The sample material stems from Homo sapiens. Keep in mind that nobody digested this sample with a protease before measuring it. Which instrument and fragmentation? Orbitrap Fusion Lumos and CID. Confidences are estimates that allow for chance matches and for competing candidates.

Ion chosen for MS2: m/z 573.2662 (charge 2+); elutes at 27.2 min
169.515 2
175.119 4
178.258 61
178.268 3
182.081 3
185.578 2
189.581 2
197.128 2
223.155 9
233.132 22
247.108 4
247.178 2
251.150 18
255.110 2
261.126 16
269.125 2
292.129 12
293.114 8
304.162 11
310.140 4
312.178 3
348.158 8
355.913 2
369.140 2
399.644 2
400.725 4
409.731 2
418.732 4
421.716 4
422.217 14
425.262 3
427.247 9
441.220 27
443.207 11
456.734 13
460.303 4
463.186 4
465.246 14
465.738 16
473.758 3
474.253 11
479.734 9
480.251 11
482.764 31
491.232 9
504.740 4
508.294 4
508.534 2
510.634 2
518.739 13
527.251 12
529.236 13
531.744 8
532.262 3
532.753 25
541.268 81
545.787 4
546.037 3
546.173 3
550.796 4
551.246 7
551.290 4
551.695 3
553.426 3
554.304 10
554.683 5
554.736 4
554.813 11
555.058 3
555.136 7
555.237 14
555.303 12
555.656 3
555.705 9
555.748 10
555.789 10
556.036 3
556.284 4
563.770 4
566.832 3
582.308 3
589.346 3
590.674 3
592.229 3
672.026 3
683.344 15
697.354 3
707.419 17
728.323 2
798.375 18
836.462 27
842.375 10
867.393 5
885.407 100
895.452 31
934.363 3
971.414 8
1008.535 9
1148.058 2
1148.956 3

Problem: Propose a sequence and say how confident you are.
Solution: M[Oxidation]ISDEIHER
Confidence: almost certain

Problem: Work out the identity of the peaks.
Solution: y1 (175.12) | y2 (304.16) | y3 (441.22) | y4 (554.30) | y5 (683.34) | y6 (798.38) | y7 (885.41) | y7^2 (443.21) | b2 (261.13) | b3 (348.16) | b4 (463.19) | b5 (592.23) | b7 (842.38) | b8 (971.41) | y7-H2O (867.39) | y8-NH3^2 (491.23) | b2-CH4SO (197.13) | a2 (233.13) | precursor-CH4SO^2 (541.27)
Further peaks fit a co-eluting peptide: HIKVTQEQY/2 at m/z 573.30, with y1 (182.08) | b2 (251.15) | y2 (310.14) | b6 (707.42) | b7 (836.46) | y7 (895.45) | y8 (1008.54)